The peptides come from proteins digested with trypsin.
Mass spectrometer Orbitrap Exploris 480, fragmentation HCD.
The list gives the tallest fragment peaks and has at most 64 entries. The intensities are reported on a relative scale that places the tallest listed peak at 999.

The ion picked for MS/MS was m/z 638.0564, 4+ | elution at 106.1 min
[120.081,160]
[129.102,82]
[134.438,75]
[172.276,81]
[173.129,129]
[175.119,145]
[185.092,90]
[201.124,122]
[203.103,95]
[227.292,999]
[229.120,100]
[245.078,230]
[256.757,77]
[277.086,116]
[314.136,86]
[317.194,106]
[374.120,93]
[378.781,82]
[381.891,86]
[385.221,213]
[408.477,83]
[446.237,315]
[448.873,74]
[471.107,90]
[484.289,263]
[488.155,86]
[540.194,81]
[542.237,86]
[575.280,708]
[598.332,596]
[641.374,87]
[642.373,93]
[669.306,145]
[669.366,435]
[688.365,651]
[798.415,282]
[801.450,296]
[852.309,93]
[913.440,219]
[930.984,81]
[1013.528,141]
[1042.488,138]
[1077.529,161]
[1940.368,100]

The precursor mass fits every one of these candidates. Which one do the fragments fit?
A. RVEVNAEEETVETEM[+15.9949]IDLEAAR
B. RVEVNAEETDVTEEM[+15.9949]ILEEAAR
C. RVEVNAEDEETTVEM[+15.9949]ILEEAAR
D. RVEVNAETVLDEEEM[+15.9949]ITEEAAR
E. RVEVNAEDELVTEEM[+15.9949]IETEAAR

Select C (RVEVNAEDEETTVEM[+15.9949]ILEEAAR).

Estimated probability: 99%
Assigned peaks:
internal TV-CO	173.13
y1	175.12
internal TT-H2O	185.09
internal TV	201.12
internal TT	203.10
internal VE	229.12
internal ED	245.08
internal EM[+15.9949]	277.09
y3	317.19
internal EDE	374.12
b3	385.22
y4	446.24
b4	484.29
y5	575.28
b5	598.33
a6	641.37
b6	669.37
y6	688.37
b7	798.42
y7	801.45
b8	913.44
y9-CH4SO	1013.53
b9	1042.49
y9	1077.53